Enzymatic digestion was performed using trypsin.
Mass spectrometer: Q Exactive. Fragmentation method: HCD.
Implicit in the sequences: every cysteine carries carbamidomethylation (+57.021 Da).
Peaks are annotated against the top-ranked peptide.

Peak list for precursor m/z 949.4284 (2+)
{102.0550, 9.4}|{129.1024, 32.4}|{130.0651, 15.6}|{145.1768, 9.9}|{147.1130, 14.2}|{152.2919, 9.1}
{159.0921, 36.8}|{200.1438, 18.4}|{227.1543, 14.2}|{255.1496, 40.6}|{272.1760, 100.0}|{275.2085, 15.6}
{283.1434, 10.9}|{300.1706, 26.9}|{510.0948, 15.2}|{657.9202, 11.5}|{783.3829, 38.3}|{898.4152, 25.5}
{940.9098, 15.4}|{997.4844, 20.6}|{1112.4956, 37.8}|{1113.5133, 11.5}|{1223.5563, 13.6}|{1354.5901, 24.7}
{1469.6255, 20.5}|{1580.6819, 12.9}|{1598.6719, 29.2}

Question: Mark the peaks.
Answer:
ion	m/z
E immonium	102.0550
y1-H2O	129.1024
y1	147.1130
W immonium	159.0921
a2	272.1760
y2	275.2085
b2	300.1706
y6	783.3829
y7	898.4152
prec-NH3^2	940.9098
y8	997.4844
y9	1112.4956
y10-NH3	1223.5563
y11	1354.5901
y12	1469.6255
y13-H2O	1580.6819
y13	1598.6719

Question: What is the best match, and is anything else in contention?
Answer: WLEDNQDVDSEEYKK (99%)